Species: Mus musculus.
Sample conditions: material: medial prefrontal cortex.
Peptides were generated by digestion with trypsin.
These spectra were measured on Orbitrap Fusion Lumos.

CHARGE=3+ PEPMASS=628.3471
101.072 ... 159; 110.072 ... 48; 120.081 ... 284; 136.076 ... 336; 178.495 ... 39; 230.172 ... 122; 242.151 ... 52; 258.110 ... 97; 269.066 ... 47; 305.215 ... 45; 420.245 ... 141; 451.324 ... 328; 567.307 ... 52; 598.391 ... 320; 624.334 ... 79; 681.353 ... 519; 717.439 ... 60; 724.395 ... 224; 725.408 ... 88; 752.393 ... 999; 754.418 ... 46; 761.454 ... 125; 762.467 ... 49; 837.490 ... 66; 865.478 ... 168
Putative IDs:
1. [TMTpro]-DFGGAIQEYFK[TMTpro] (0.99)
Error: +3.9 ppm; Matched intensity: 87%; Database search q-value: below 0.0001; From protein: tRNA (guanine(6)-N(2))-methyltransferase THUMP3 (Thumpd3, P97770); Taxon: Mus musculus; Order not shown by the fragments: Q7-E8
Fragment matches: 752.393 b5, 681.353 b4, 136.076 imm. Y, 451.324 y1, 598.391 y2, 120.081 imm. F, 724.395 a5, 865.478 b6, 101.072 imm. Q, 420.245 b1, 761.454 y3, 258.110 int QE, 624.334 b3, 242.151 int IQ, 567.307 b2, 305.215 tag ion